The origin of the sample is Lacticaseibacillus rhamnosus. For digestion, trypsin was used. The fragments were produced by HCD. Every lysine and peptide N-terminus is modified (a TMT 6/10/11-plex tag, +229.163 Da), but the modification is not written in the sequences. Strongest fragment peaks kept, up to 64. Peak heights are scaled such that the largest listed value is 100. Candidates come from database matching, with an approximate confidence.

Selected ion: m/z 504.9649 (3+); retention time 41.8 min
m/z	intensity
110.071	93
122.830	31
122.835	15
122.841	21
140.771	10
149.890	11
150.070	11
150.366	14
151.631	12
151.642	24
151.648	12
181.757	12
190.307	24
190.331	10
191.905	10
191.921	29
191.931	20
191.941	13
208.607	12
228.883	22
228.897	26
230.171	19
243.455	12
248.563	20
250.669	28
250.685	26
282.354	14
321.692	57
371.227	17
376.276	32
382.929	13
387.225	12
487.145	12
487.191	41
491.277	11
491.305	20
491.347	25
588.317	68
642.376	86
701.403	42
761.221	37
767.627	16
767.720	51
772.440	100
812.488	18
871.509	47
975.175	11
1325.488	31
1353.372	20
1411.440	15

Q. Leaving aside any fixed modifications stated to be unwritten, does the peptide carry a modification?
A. Yep: deamidation on Q8.

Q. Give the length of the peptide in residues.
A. Residue count: 9.

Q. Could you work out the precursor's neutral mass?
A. By the relation M = (m/z − 1.00728) × 3, M is 1511.873 Da.

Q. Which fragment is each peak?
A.
376.276  y1+
642.376  y3+
321.692  y3++
371.227  y4++
812.488  y5+
588.317  b3+
701.403  b4+
772.440  b5+
871.509  b6+
110.071  imm H
230.171  whole tag

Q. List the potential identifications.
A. {"QTEIAVHQ(deam)K": "highly likely, 95%"}